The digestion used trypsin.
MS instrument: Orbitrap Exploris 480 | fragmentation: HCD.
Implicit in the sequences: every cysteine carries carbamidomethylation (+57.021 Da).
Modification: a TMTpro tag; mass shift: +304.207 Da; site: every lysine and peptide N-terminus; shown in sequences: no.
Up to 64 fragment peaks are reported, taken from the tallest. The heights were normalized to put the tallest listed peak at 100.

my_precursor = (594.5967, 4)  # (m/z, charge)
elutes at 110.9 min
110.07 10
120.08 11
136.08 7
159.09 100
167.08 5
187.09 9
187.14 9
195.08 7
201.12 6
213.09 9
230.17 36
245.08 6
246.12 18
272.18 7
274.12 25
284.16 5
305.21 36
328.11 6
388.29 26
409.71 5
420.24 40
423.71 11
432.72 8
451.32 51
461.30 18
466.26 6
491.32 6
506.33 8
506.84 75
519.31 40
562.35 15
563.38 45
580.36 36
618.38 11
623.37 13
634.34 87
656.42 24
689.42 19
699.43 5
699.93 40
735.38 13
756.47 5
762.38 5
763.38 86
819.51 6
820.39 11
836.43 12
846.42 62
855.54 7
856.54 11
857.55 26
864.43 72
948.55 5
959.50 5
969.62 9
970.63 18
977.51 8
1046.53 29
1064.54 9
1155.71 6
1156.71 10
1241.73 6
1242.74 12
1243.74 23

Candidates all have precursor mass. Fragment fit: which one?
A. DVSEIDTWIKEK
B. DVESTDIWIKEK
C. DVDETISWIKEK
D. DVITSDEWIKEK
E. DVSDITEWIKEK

C, namely DVDETISWIKEK. Matches among the b and y ions: 9 for A, 10 for B, 14 for C, 8 for D and 8 for E.

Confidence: firm, 99%
Interpreted peaks: {"y1 +K": 451.32, "y2 +E": 580.36, "y3(2+) +K": 506.84, "y4(2+) +I": 563.38, "y5(2+) +W": 656.42, "y6(2+) +S": 699.93, "y7(2+) +I": 756.47, "b1 +D": 420.24, "b2 +V": 519.31, "b3 +D": 634.34, "b4 +E": 763.38, "b5 +T": 864.43, "b6 +I": 977.51, "b7 +S": 1064.54, "y2-H2O": 562.35, "b5-H2O": 846.42, "b6-H2O": 959.50, "b7-H2O": 1046.53, "a2": 491.32, "a4": 735.38, "a5": 836.43, "int(IS)": 201.12, "int(DE)": 245.08, "int(SW-CO)": 246.12, "int(SW)": 274.12, "int(SWIK)": 819.51, "imm. W": 159.09, "intact tag": 305.21}